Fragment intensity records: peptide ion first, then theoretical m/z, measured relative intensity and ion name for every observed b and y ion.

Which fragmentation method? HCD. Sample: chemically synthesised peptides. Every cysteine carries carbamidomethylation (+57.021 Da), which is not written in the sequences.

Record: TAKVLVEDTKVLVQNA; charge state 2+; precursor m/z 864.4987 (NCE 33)
173.092 = 80 b2
204.098 = 120 y2
301.187 = 340 b3
332.156 = 190 y3
400.255 = 999 b4
431.225 = 40 y4
513.340 = 470 b5
543.314 = 30 b10^2
544.309 = 30 y5
592.848 = 60 b11^2
612.408 = 290 b6
643.377 = 30 y6
649.390 = 40 b12^2
698.924 = 20 b13^2
741.451 = 90 b7
762.953 = 30 b14^2
771.472 = 50 y7
778.456 = 40 y14^2
856.477 = 110 b8
872.520 = 100 y8
957.525 = 60 b9
987.547 = 80 y9
1085.620 = 100 b10
1116.589 = 130 y10
1184.688 = 100 b11
1215.658 = 150 y11
1297.773 = 120 b12
1328.742 = 150 y12
1396.841 = 90 b13
1427.810 = 50 y13
1524.900 = 20 b14

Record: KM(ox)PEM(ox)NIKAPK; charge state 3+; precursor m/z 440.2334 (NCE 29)
147.113 = 375 y1
222.152 = 25 y4^2
244.166 = 462 y2
276.138 = 162 b2
278.694 = 25 y5^2
315.203 = 200 y3
325.138 = 50 b5^2
409.234 = 125 y7^2
443.298 = 225 y4
473.755 = 37 y8^2
502.233 = 137 b4
502.749 = 25 b8^2
522.281 = 999 y9^2
556.382 = 62 y5
586.794 = 87 b10^2
595.799 = 212 y10^2
649.268 = 25 b5
670.425 = 87 y6
763.311 = 87 b6
817.460 = 37 y7
876.395 = 62 b7
946.503 = 37 y8

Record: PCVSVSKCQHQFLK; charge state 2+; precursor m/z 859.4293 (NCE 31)
147.113 = 90 y1
258.091 = 999 b2
260.197 = 80 y2
357.159 = 480 b3
407.265 = 250 y3
444.191 = 290 b4
535.324 = 140 y4
543.260 = 80 b5
588.303 = 30 y9^2
592.271 = 50 b10^2
630.292 = 40 b6
656.300 = 260 b11^2
672.383 = 190 y5
681.353 = 110 y11^2
729.834 = 440 b12^2
730.888 = 140 y12^2
758.387 = 80 b7
786.377 = 420 b13^2
810.903 = 310 y13^2
960.472 = 240 y7
1046.476 = 70 b9
1088.567 = 200 y8
1175.599 = 629 y9
1183.535 = 160 b10
1274.667 = 180 y10
1311.593 = 130 b11
1361.699 = 450 y11
1458.662 = 50 b12
1460.768 = 270 y12
1620.798 = 30 y13

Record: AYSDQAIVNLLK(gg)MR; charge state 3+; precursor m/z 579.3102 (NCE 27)
175.119 = 120 y1
235.108 = 470 b2
274.652 = 20 y3^2
306.159 = 320 y2
322.140 = 70 b3
331.194 = 100 y4^2
387.736 = 80 y5^2
437.167 = 30 b4
444.758 = 80 y6^2
494.292 = 120 y7^2
548.297 = 859 y3
550.834 = 40 y8^2
565.225 = 100 b5
586.353 = 70 y9^2
636.262 = 250 b6
650.382 = 90 y10^2
661.381 = 999 y4
707.895 = 80 y11^2
749.346 = 220 b7
751.411 = 619 y12^2
774.465 = 320 y5
832.943 = 60 y13^2
848.415 = 90 b8
888.508 = 909 y6
962.458 = 120 b9
987.577 = 779 y7
1075.542 = 60 b10
1100.661 = 240 y8
1171.698 = 120 y9

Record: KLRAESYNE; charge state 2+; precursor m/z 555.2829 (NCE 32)
148.060 = 435 y1
242.186 = 51 b2
262.103 = 538 y2
299.687 = 38 b5^2
343.203 = 102 b6^2
398.287 = 102 b3
424.735 = 359 b7^2
425.167 = 38 y3
469.325 = 38 b4
481.756 = 525 b8^2
598.367 = 346 b5
685.399 = 295 b6
848.462 = 999 b7
868.380 = 128 y7
962.505 = 448 b8
981.464 = 243 y8

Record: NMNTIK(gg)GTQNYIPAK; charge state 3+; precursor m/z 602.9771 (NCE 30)
147.113 = 130 y1
218.150 = 60 y2
246.091 = 190 b2
315.203 = 999 y3
360.134 = 40 b3
428.287 = 110 y4
461.181 = 50 b4
487.740 = 10 b8^2
574.265 = 20 b5
591.350 = 70 y5
617.333 = 150 y10^2
673.875 = 90 y11^2
690.322 = 10 b11^2
705.393 = 140 y6
724.399 = 60 y12^2
781.420 = 40 y13^2
833.452 = 70 y7
934.499 = 40 y8
974.472 = 40 b8
991.521 = 220 y9
1233.659 = 70 y10

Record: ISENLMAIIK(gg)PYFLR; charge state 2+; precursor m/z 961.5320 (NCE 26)
175.119 = 40 y1
444.209 = 210 b4
557.293 = 200 b5
688.333 = 140 b6
695.388 = 939 y5
759.371 = 270 b7
796.953 = 60 y12^2
872.455 = 320 b8
904.990 = 110 y14^2
937.525 = 679 y6
985.539 = 170 b9
1050.609 = 999 y7
1163.693 = 619 y8
1227.677 = 250 b10
1234.731 = 779 y9
1365.771 = 529 y10
1478.855 = 80 y11

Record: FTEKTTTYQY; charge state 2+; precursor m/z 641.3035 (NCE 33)
182.081 = 999 y1
249.123 = 400 b2
304.158 = 50 b5^2
310.140 = 320 y2
378.166 = 90 b3
405.206 = 50 b7^2
473.203 = 30 y3
486.737 = 20 b8^2
506.261 = 170 b4
517.245 = 30 y8^2
607.309 = 270 b5
708.356 = 160 b6
809.404 = 569 b7
904.441 = 60 y7
972.467 = 220 b8
1033.484 = 90 y8
1100.526 = 40 b9
1134.531 = 40 y9